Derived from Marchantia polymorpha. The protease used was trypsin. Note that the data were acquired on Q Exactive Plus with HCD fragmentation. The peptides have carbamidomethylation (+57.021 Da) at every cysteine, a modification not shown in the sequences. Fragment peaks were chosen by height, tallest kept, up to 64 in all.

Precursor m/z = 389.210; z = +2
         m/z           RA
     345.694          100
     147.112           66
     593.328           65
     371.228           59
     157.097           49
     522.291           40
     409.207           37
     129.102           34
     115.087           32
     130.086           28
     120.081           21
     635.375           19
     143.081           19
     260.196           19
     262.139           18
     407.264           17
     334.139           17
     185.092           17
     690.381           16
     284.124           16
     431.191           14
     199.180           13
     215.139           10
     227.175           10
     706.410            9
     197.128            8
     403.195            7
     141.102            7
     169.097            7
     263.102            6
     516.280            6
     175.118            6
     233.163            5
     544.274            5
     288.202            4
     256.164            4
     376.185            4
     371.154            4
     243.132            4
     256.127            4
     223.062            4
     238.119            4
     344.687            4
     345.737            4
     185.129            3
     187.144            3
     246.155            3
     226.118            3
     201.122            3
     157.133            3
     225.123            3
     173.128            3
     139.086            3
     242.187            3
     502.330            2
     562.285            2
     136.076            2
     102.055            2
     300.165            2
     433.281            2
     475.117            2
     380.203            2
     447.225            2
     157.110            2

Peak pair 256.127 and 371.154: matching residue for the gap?
The interval measures 115.027 and matches aspartate (D), residue mass 115.027.

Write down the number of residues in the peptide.
It has 7 residues.

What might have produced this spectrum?
  SPADFLK (confident, 99%)

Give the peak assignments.
147.112 y_1 +K
260.196 y_2 +L
407.264 y_3 +F
522.291 y_4 +D
593.328 y_5 +A
690.381 y_6 +P
345.694 y_6++
185.092 b_2 +SP
256.127 b_3 +A
371.154 b_4 +D
129.102 y_1-H2O
130.086 y_1-NH3
242.187 y_2-H2O
238.119 b_3-H2O
157.097 a_2
380.203 p-H2O++
141.102 internal PA-CO
169.097 internal PA
263.102 internal DF
284.124 internal PAD
334.139 internal ADF
376.185 internal DFL
431.191 internal PADF
447.225 internal ADFL
544.274 internal PADFL
120.081 imm. F

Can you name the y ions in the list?
y1, y2, y3, y4, y5 and y6.

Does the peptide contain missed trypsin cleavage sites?
Zero.

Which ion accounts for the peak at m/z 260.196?
m/z 260.196 is identified as y_2, representing the last 2 residues (LK), charge 1+.